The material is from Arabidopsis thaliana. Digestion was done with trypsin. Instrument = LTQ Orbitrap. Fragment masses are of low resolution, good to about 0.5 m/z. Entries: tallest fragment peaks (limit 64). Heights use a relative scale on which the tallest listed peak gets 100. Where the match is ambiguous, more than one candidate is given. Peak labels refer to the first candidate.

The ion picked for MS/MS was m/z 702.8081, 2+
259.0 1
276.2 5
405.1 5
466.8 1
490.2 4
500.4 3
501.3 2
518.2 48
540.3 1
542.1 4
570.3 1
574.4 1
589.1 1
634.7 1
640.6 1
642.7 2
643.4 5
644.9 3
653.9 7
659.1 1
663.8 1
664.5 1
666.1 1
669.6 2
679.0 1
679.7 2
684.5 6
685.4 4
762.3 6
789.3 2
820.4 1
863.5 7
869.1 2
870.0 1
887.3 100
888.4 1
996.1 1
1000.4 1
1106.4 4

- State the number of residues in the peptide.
  Its length is 11 residues.

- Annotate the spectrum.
  542.1 [y_4]; 887.3 [y_7 +PFT]; 276.2 [b_2 +FQ]; 405.1 [b_3 +E]; 518.2 [b_4 +I]; 762.3 [b_6 +PF]; 863.5 [b_7 +T]; 1106.4 [b_9 +NE]; 789.3 [y_7-98]; 259.0 [b_2-17]; 490.2 [a_4]; 888.4 [y_7 M+1]

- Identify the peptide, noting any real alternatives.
  FQEIPFTNES(ph)L
ID confidence: very high, 99%
Next best: none

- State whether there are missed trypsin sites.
  No.

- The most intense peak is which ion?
  m/z 887.3 is y_7: the last 7 residues (PFTNESL), charge 1+.